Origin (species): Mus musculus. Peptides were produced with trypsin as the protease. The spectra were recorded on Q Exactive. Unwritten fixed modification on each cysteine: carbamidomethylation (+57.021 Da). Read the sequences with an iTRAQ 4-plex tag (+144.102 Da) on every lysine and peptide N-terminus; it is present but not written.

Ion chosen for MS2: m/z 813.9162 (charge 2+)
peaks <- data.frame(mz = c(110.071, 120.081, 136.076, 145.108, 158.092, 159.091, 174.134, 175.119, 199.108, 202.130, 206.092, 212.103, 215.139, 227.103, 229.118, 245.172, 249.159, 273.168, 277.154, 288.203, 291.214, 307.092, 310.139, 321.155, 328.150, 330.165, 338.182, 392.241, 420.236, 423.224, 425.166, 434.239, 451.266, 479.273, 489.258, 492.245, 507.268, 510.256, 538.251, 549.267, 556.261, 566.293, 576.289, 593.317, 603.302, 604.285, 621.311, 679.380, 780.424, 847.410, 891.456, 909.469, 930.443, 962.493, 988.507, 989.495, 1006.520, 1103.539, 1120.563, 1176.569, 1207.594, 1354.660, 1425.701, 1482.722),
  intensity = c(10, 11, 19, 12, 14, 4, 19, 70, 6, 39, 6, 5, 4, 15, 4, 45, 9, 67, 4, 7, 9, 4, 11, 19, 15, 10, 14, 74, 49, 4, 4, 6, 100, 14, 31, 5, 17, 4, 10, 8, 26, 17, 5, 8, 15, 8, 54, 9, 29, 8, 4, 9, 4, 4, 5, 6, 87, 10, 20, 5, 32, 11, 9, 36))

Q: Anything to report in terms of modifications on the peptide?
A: No.

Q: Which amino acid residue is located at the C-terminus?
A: Residue: arginine (R).

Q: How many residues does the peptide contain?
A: Length: 13 residues.

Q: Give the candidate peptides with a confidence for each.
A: GAFSNPETLDLYR
Certainty: 99%
Next best: none close

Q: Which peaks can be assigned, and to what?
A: 175.12 is y1; 338.18 is y2; 451.27 is y3; 566.29 is y4; 679.38 is y5; 780.42 is y6; 909.47 is y7; 1006.52 is y8; 1120.56 is y9; 1207.59 is y10; 1354.66 is y11; 1425.70 is y12; 202.13 is b1; 273.17 is b2; 420.24 is b3; 507.27 is b4; 621.31 is b5; 847.41 is b7; 1176.57 is b10; 158.09 is y1-NH3; 321.16 is y2-NH3; 434.24 is y3-NH3; 549.27 is y4-NH3; 891.46 is y7-H2O; 988.51 is y8-H2O; 989.50 is y8-NH3; 1103.54 is y9-NH3; 489.26 is b4-H2O; 603.30 is b5-H2O; 604.29 is b5-NH3; 930.44 is b8-H2O; 174.13 is a1; 245.17 is a2; 392.24 is a3; 479.27 is a4; 593.32 is a5; 199.11 is PE-CO internal; 212.10 is NP internal; 215.14 is TL internal; 227.10 is PE internal; 229.12 is LD internal; 249.16 is LY-CO internal; 277.15 is LY internal; 310.14 is PET-H2O internal; 328.15 is PET internal; 330.17 is TLD internal; 556.26 is PETLD internal; 120.08 is imm. F; 136.08 is imm. Y; 145.11 is tag ion

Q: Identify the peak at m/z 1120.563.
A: The signal at m/z 1120.563 is annotated y9: the last 9 residues (NPETLDLYR), charge 1+.

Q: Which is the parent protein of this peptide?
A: Acetoacetyl-CoA synthetase (Aacs, Q9D2R0), residues 652 to 664.

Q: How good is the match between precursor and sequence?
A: Error +0.4 ppm vs. calculated m/z 813.9158.

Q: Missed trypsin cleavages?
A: No missed sites.